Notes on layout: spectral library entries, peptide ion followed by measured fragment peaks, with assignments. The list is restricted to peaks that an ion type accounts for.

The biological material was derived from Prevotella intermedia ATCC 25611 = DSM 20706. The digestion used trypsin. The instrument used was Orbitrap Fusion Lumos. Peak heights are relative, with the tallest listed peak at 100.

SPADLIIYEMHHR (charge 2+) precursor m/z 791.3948
136.076 = 8 Imm-Y
157.097 = 13 a_2
175.119 = 13 y_1
185.092 = 7 b_2
256.128 = 8 b_3
284.124 = 15 int. PAD
312.177 = 11 y_2
371.156 = 51 b_4
397.209 = 7 int. PADL
449.236 = 13 y_3
456.245 = 70 a_5
466.229 = 18 b_5-18
484.240 = 43 b_5
569.329 = 12 a_6
580.276 = 12 y_4
597.325 = 21 b_6
709.319 = 18 y_5
747.883 = 8 y_12^2
872.383 = 59 y_6
985.466 = 100 y_7
1098.551 = 57 y_8
1211.638 = 11 y_9
1212.633 = 13 y_9 13C
1326.664 = 18 y_10
1397.701 = 13 y_11
Match confidence: 99%

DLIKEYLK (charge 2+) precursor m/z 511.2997
84.044 = 3 Imm-E-18
84.080 = 19 Imm-K-17
86.096 = 54 Imm-L/I
129.102 = 45 y_1-18
130.086 = 28 y_1-17
136.075 = 10 Imm-Y
147.113 = 44 y_1
201.123 = 100 a_2
229.118 = 48 b_2
242.186 = 8 y_2-18
258.145 = 3 int. KE
260.196 = 8 y_2
293.114 = 3 int. EY
340.702 = 4 y_5^2
342.202 = 9 b_3
371.229 = 3 int. IKE
397.244 = 18 y_6^2
406.197 = 4 int. EYL
421.207 = 5 int. KEY
423.260 = 14 y_3
453.786 = 15 y_7^2
502.788 = 11 prec-17^2
534.292 = 19 y_4-18
552.302 = 25 y_4
581.329 = 6 b_5-18
599.339 = 13 b_5
662.385 = 4 y_5-18
680.397 = 65 y_5
734.407 = 4 a_6
762.402 = 19 b_6
775.468 = 2 y_6-18
793.480 = 55 y_6
875.485 = 8 b_7
Match confidence: 99%

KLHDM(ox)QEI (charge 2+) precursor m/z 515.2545
84.044 = 20 Imm-E-18
84.080 = 45 Imm-K-17
86.096 = 95 Imm-L/I
101.071 = 16 Imm-Q
102.054 = 45 Imm-E
110.071 = 22 Imm-H
132.101 = 63 y_1
242.186 = 40 b_2
243.133 = 67 y_2-18
321.157 = 17 b_5^2
361.234 = 25 b_3-18
371.190 = 54 y_3-18
376.673 = 80 b_6-17^2
379.244 = 57 b_3
385.186 = 79 b_6^2
405.144 = 18 int. M(ox)QE
440.700 = 14 b_7-18^2
441.195 = 59 b_7-17^2
449.708 = 100 b_7^2
483.255 = 21 prec-64^2
494.272 = 59 b_4
506.746 = 28 prec-17^2
528.183 = 13 int. HDM(ox)Q
705.367 = 30 b_6-64
752.338 = 16 b_6-17
769.365 = 42 b_6
788.321 = 24 y_6
834.406 = 21 b_7-64
898.405 = 47 b_7
Match confidence: 99%

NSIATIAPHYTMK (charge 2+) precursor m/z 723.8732
130.086 = 5 y_1-17
147.112 = 12 y_1
174.087 = 35 a_2
184.071 = 25 b_2-18
185.128 = 8 int. IA
202.082 = 78 b_2
235.119 = 20 int. PH
272.160 = 6 int. SIA
287.170 = 11 a_3
297.156 = 58 b_3-18
298.139 = 15 b_3-17
301.129 = 9 int. HY
315.166 = 81 b_3
357.213 = 8 int. ATIA
379.200 = 12 y_3
386.203 = 17 b_4
398.181 = 9 int. PHY
499.227 = 7 int. PHYT
542.265 = 20 y_4
679.325 = 18 y_5
758.362 = 14 y_6-18
776.375 = 100 y_6
847.412 = 65 y_7
960.494 = 36 y_8
1061.543 = 49 y_9
1114.568 = 12 y_10-18
1132.579 = 69 y_10
1133.582 = 82 y_10 13C
1245.669 = 10 y_11
1246.665 = 12 y_11 13C
Match confidence: 99%

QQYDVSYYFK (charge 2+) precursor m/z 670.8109
101.071 = 11 a_1
120.080 = 37 Imm-F
129.102 = 36 y_1-18
130.086 = 13 y_1-17
136.075 = 100 Imm-Y
147.112 = 39 y_1
239.114 = 23 b_2-18
240.098 = 50 b_2-17
251.102 = 11 int. SY
257.124 = 12 b_2
276.171 = 7 y_2-18
277.154 = 6 y_2-17
279.097 = 18 int. YD
294.181 = 47 y_2
327.134 = 7 int. YY
403.161 = 10 b_3-17
414.166 = 22 int. SYY
457.244 = 35 y_3
517.204 = 14 b_4-18
518.188 = 23 b_4-17
620.307 = 16 y_4
661.806 = 60 prec-18^2
703.301 = 6 b_6-18
707.339 = 57 y_5
806.407 = 32 y_6
866.367 = 20 b_7-18
921.433 = 49 y_7
1029.429 = 19 b_8-18
1084.497 = 41 y_8
1176.492 = 7 b_9-18
Match confidence: 99%